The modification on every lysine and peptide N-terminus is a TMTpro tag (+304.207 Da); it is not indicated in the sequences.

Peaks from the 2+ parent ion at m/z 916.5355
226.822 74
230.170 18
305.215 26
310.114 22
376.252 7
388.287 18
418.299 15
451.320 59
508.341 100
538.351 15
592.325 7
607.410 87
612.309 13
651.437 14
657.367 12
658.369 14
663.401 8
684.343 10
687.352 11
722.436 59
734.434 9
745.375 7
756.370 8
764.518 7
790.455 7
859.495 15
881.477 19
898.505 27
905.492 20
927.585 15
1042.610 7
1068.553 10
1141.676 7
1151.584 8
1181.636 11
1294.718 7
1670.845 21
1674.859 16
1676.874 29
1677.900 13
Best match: AQ[+0.9840]SVVDYLISK
Estimated confidence: very likely
Mods: deamidation on Q2
Molecular formula: C71[13C]14H140N14[15N]4O25
Error: -1.3 ppm
Bonds covered: 9 of 10
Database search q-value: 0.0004
Neutral mass: 1831.056 Da
Peak annotations:
* 451.320 = y1
* 305.215 = cleaved tag
* 905.492 = b6
* 538.351 = y2
* 927.585 = y5
* 651.437 = y3
* 1181.636 = b8
* 1068.553 = b7
* 592.325 = b3
* 1141.676 = y7
* 1042.610 = y6
* 376.252 = b1
* 790.455 = b5
* 764.518 = y4
* 1294.718 = b9

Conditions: Proteins were proteolysed with trypsin. Measured on Orbitrap Fusion Lumos.